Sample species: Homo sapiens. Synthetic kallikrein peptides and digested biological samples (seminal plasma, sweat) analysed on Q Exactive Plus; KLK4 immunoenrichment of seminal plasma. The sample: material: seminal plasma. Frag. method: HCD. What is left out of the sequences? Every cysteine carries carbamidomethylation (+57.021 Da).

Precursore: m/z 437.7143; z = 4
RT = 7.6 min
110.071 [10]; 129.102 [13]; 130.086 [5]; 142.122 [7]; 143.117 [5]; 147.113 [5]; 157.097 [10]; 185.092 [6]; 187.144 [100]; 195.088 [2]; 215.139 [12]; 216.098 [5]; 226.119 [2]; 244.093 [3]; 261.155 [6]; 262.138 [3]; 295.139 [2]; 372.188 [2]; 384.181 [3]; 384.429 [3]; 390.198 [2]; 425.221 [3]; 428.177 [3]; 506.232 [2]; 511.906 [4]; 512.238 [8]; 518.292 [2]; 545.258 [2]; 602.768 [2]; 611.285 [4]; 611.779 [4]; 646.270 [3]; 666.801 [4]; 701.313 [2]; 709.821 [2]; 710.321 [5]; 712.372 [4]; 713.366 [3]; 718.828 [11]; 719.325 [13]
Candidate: TIPSQDQEHGHKENK (confident, 99%)
Elemental formula: C72H114N24O27
Calculated mass: 1746.8285 Da
Precursor mass error: -0.2 ppm
Matched intensity: 86%
Protein match: Semenogelin-2 (SEMG2, Q02383)
Location: 451-465
Protein's organism: Homo sapiens
Assigned peaks: 110.07 imm(H); 129.10 y1-H2O; 130.09 y1-NH3; 147.11 y1; 157.10 int. PS-CO; 185.09 int. PS; 187.14 a2; 195.09 int. HG; 215.14 b2; 216.10 int. SQ; 244.09 int. QD; 261.16 y2; 372.19 y3-H2O; 384.18 y13++++; 384.43 y13++++ M+1; 390.20 y3; 425.22 y7++; 428.18 int. PSQD; 511.91 y13+++; 518.29 y4; 545.26 y9-NH3++; 602.77 y10-NH3++; 611.29 y10++; 666.80 y11-NH3++; 709.82 y12-H2O++; 710.32 y12-NH3++; 712.37 y6; 718.83 y12++; 719.33 y12++ M+1